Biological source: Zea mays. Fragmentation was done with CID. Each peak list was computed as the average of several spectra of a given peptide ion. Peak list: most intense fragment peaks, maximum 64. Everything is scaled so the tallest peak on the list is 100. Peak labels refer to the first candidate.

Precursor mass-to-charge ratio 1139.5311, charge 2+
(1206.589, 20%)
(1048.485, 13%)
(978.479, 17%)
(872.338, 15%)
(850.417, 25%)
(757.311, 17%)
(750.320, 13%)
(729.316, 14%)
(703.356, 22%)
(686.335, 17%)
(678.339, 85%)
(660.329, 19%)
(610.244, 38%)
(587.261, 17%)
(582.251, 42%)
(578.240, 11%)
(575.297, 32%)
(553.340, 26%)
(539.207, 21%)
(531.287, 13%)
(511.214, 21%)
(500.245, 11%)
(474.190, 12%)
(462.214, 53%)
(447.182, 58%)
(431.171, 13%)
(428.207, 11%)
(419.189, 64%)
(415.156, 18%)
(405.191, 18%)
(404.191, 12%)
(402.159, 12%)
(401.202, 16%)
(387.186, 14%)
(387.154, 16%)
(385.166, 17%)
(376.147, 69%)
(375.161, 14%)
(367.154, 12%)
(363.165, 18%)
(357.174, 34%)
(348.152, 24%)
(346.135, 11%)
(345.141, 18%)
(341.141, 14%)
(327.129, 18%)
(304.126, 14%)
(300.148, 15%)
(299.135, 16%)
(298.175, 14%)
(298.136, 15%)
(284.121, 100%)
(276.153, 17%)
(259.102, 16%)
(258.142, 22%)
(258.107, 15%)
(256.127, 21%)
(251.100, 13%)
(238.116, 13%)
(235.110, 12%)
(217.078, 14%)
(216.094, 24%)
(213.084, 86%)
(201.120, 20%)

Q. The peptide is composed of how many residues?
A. Length: 19 residues.

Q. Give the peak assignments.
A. [(276.153, "y2 +EK"), (405.191, "y3 +E"), (462.214, "y4 +G"), (575.297, "y5 +L"), (703.356, "y6 +Q"), (850.417, "y7 +F"), (978.479, "y8 +Q"), (1206.589, "y10 +DL"), (284.121, "b3 +APD"), (447.182, "b4 +Y"), (610.244, "b5 +Y"), (757.311, "b6 +F"), (872.338, "b7 +D"), (258.142, "y2-H2O"), (387.186, "y3-H2O"), (256.127, "a3"), (419.189, "a4"), (582.251, "a5"), (729.316, "a6"), (300.148, "int LGE"), (357.174, "int DLQ"), (376.147, "int PDY"), (404.191, "int QFQ"), (428.207, "int QLGE"), (431.171, "int DTVD"), (474.190, "int YYF"), (539.207, "int PDYY")]

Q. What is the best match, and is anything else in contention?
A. APDYYFDTVDLQFQLGEEK, 99%

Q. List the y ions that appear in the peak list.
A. y2, y3, y4, y5, y6, y7, y8 and y10.

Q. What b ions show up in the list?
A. b3, b4, b5, b6 and b7.

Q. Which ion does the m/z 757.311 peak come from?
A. That's b6 at m/z 757.311, in other words the first 6 residues (APDYYF), charge 1+.

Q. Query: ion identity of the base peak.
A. The annotation at m/z 284.121 is b3, which stands for the first 3 residues (APD), charge 1+.